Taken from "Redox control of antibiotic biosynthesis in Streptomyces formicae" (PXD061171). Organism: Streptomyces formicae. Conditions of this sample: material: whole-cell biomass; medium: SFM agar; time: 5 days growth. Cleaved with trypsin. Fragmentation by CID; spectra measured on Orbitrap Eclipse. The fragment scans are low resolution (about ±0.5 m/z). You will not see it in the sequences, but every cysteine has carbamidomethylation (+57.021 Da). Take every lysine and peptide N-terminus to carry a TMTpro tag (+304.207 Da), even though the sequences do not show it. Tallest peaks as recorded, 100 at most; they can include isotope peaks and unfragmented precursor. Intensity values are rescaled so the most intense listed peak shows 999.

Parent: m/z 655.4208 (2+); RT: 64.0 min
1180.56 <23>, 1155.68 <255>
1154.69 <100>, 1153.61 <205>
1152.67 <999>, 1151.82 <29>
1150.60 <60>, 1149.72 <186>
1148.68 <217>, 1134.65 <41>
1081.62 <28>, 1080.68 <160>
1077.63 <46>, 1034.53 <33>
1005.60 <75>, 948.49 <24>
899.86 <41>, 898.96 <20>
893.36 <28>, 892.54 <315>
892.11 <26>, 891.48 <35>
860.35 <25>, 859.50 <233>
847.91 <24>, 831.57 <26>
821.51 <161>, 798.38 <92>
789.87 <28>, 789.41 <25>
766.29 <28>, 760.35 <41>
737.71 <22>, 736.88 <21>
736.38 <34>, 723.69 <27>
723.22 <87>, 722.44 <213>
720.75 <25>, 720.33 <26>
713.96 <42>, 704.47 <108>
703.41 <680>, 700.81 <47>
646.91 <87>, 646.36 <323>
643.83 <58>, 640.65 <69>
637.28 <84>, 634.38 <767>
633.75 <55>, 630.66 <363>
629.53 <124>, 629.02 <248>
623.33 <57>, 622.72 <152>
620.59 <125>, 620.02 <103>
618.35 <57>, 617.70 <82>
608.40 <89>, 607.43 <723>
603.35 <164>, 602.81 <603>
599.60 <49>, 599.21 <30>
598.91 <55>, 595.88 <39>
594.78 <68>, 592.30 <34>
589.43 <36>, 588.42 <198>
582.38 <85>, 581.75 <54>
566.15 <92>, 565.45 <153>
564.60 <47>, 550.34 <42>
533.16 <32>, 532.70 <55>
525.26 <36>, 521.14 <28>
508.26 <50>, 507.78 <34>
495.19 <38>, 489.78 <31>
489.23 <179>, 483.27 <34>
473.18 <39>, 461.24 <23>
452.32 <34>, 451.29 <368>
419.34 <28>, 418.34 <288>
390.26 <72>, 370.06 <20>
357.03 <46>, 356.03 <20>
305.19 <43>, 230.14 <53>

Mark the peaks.
y1 +K (451.29), y2 +V (550.34), y3 +G (607.43), y4 +D (722.44), y5 +V (821.51), y6 +A (892.54), b1 +L (418.34), b2 +A (489.23), b3 +V (588.42), b4 +D (703.41), b6 +GV (859.50), a1 (390.26), a2 (461.24), a6 (831.57), p-18^2 (646.36), b1 M+1 (419.34), y1 M+1 (452.32), y3 M+1 (608.40), b6 M+1 (860.35), y6 M+1 (893.36)

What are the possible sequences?
* LAVDGVK 99%

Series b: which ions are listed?
b1, b2, b3, b4 and b6.